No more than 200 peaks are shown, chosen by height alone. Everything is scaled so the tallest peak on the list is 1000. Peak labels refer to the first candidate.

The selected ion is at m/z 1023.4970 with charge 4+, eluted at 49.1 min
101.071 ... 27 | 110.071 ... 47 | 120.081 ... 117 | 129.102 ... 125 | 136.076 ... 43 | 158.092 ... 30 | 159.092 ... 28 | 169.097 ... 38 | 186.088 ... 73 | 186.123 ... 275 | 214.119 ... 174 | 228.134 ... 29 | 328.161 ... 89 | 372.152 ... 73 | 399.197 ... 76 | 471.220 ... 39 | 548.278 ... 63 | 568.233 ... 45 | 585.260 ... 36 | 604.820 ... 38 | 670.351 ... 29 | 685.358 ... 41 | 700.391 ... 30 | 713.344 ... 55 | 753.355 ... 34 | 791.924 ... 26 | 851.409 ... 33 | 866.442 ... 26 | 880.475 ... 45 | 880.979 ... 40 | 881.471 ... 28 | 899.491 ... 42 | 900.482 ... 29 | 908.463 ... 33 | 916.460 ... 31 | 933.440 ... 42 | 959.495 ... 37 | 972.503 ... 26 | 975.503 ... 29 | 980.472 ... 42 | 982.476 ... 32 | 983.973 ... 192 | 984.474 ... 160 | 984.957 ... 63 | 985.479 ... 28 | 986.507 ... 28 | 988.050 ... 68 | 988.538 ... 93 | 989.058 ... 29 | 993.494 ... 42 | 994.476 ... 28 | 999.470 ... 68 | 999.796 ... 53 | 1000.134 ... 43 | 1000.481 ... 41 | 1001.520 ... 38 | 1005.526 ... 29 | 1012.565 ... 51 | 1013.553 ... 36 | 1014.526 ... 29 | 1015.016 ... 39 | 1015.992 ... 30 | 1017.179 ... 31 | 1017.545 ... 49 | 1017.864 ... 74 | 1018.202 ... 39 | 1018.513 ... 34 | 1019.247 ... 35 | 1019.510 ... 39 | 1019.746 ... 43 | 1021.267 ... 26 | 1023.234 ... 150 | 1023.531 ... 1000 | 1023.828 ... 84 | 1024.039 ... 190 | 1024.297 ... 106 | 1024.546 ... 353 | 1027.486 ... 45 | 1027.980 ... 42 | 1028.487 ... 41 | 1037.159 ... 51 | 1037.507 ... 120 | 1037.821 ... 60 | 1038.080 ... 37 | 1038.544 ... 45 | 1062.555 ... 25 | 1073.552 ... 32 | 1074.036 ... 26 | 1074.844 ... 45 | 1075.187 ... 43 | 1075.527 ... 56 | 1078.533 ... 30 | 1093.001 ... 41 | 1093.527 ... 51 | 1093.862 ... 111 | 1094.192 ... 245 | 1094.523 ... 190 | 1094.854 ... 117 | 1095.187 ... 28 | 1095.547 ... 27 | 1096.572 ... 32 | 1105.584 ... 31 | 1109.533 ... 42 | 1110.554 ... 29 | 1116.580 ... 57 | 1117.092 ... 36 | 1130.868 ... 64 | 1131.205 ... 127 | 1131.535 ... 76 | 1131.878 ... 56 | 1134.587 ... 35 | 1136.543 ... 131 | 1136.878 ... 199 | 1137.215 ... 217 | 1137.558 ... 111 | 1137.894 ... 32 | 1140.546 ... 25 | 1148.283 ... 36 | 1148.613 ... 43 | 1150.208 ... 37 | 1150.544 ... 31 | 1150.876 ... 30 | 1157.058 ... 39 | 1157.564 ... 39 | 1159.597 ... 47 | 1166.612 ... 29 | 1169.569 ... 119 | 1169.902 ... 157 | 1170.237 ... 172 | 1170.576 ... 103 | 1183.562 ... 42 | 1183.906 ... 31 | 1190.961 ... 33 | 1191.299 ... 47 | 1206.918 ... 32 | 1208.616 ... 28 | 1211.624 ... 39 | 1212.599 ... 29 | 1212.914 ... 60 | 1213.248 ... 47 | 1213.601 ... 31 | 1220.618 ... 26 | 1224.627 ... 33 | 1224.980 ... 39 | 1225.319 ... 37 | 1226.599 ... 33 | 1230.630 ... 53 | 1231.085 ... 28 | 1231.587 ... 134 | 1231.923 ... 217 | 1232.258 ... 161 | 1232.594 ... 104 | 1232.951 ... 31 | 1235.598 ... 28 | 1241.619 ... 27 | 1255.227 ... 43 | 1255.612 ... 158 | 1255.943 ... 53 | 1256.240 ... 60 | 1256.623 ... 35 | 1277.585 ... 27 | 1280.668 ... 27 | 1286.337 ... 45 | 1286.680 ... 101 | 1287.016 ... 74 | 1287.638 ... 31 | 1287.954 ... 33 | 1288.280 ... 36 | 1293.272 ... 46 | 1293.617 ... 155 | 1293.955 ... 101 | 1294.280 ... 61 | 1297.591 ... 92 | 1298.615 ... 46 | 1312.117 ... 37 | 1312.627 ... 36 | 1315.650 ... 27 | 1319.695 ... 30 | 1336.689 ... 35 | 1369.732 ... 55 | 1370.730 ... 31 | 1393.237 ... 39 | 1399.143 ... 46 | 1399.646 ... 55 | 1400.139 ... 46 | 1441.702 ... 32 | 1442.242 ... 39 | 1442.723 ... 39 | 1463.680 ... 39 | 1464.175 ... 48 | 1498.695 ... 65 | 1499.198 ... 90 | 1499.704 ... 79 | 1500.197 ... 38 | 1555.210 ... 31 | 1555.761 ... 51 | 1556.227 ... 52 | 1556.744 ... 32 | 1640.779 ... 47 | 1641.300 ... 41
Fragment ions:
753.355 y7
866.442 y8
980.472 y9
1109.533 y10
1297.591 y12
713.344 y13^2
851.409 y15^2
983.973 y18^2
1027.486 y19^2
1093.001 y20^2
1157.058 y21^2
1312.117 y23^2
1399.143 y24^2
1498.695 y26^2
999.470 y26^3
1555.210 y27^2
1037.159 y27^3
1074.844 y28^3
1093.862 y29^3
1136.543 y30^3
1169.569 y31^3
1212.599 y32^3
1231.587 y33^3
1293.272 y35^3
214.119 b2
328.161 b3
399.197 b4
585.260 b6
982.476 b10
1166.612 b12
1019.510 b18^2
1556.227 b28^2
1037.821 b28^3
158.092 y1-17
568.233 b6-17
1078.533 b11-17
186.123 a2
1019.247 p-17^4
169.097 internal-PA
186.088 internal-NA
228.134 internal-VQ
372.152 internal-NAGE
670.351 internal-PPAFEK
101.071 imm(Q)
120.081 imm(F)
136.076 imm(Y)
984.474 y18^2 iso1
999.796 y26^3 iso1
1000.134 y26^3 iso2
1027.980 y19^2 iso1
1028.487 y19^2 iso2
1075.187 y28^3 iso1
1075.527 y28^3 iso2
1094.192 y29^3 iso1
1094.523 y29^3 iso2
1094.854 y29^3 iso3
1136.878 y30^3 iso1
1137.215 y30^3 iso2
1137.558 y30^3 iso3
1157.564 y21^2 iso1
1169.902 y31^3 iso1
1170.237 y31^3 iso2
1170.576 y31^3 iso3
1231.923 y33^3 iso1
1232.258 y33^3 iso2
1232.594 y33^3 iso3
1293.617 y35^3 iso1
1293.955 y35^3 iso2
1294.280 y35^3 iso3
1312.627 y23^2 iso1
1399.646 y24^2 iso1
1400.139 y24^2 iso2
1499.198 y26^2 iso1
1499.704 y26^2 iso2
1500.197 y26^2 iso3
Proposed peptides:
1. NVNAGEVQGLLAQC[+71.0371]YFKMSPPAFEKGMENLTSCVTSR: 0.90
Modifications: propionamide on C14
Matched intensity: 47%
Species: Akkermansia muciniphila

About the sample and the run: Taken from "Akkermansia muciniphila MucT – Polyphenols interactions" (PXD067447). Sampled organism(s): Akkermansia muciniphila ATCC BAA-835. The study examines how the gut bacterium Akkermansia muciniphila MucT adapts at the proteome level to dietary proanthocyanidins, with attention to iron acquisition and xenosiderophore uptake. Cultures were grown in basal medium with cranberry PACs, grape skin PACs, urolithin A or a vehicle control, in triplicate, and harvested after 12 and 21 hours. Recorded for this sample: strain: MucT (ATCC BAA-835); material: cells; medium: basal medium; treatment: vehicle control; time: 21 h. The digesting enzyme was trypsin. The mass spectrometer used was Orbitrap Exploris 480, with HCD as the fragmentation method.